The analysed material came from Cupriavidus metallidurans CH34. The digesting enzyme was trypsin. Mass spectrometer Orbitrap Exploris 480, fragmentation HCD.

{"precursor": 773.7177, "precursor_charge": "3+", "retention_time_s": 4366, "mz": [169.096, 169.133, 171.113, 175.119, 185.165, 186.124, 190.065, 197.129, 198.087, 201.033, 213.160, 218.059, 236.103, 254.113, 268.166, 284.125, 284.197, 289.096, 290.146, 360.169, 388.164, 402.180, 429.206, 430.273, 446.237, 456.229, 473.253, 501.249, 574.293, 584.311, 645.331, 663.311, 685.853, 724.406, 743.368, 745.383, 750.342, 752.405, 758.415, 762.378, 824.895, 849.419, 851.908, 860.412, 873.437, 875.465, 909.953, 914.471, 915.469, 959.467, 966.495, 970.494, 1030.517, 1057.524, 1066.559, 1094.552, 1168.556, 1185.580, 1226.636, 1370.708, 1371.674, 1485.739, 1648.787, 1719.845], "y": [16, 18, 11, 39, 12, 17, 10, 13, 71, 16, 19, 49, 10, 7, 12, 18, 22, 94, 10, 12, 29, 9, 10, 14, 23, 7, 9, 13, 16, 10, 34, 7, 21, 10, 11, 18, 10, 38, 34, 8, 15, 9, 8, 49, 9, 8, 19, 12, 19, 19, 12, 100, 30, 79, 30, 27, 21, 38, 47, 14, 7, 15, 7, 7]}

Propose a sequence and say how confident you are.
GC[Carbamidomethyl]AVLVAYDK[Carbamidomethyl]QSPDIAQGVDR
Posterior probability: 90%

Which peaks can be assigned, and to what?
y1 (175.119); y2 (290.146); y4 (446.237); y5 (574.293); y6 (645.331); y7 (758.415); y8 (873.437); y9 (970.494); y10 (1057.524); y11 (1185.580); y12 (1370.708); y12²⁺ (685.853); y13 (1485.739); y13²⁺ (743.368); y14 (1648.787); y14²⁺ (824.895); y15 (1719.845); y15²⁺ (860.412); y16²⁺ (909.953); y17²⁺ (966.495); b2 (218.059); b3 (289.096); b4 (388.164); b5 (501.249); y4-NH3 (429.206); y11-NH3 (1168.556); y15-NH3²⁺ (851.908); a2 (190.065); a4 (360.169); a5 (473.253); internal-AV (171.113); internal-VL-CO (185.165); internal-VL (213.160); internal-AVL (284.197)